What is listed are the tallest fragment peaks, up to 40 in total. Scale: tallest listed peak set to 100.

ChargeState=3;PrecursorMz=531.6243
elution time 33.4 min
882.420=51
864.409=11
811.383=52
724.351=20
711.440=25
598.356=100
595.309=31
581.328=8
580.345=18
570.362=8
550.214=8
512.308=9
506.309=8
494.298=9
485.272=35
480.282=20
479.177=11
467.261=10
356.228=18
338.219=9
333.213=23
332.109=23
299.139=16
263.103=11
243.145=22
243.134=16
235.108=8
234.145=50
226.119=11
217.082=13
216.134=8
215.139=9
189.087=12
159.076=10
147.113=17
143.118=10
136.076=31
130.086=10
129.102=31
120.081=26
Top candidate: NKIELIASEN[+0.9840]FVSK
Certainty: 99%
Not ruled out: none close
PTMs: deamidation on N10
Elemental formula: C71H117N17O24
Calculated mass: 1591.8457 Da
Intensity explained: 89%
Bonds covered: 12 of 13
Source protein: Serine hydroxymethyltransferase (glyA, A3DEB1)
Position in protein: 27-40
Organism: Acetivibrio thermocellus
Observed mass: 1591.851 Da
Residues the ladder does not order: N1-K2
Annotation:
- 147.113: y1 +K
- 234.145: y2 +S
- 333.213: y3 +V
- 480.282: y4 +F
- 595.309: y5 +N[+0.9840]
- 724.351: y6 +E
- 811.383: y7 +S
- 882.420: y8 +A
- 243.145: b2 +NK
- 356.228: b3 +I
- 485.272: b4 +E
- 598.356: b5 +L
- 711.440: b6 +I
- 129.102: y1-H2O
- 130.086: y1-NH3
- 216.134: y2-H2O
- 864.409: y8-H2O
- 226.119: b2-NH3
- 338.219: b3-H2O
- 467.261: b4-H2O
- 580.345: b5-H2O
- 581.328: b5-NH3
- 570.362: a5
- 159.076: internal AS
- 189.087: internal SE-CO
- 215.139: internal IE-CO
- 217.082: internal SE
- 235.108: internal N[+0.9840]F-CO
- 243.134: internal IE
- 263.103: internal N[+0.9840]F
- 332.109: internal SEN[+0.9840]
- 479.177: internal SEN[+0.9840]F
- 120.081: Imm-F

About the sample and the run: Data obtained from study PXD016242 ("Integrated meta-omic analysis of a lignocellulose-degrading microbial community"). Sample conditions: organism: SEM1b microbial consortium (Ruminiclostridium thermocellum, Coprothermobacter proteolyticus, Methanothermobacter thermautotrophicus and others); material: cells from culture; medium: spruce cellulose medium; time: 23 h. Digestion enzyme: trypsin. Instrument = Q Exactive; fragmentation = HCD.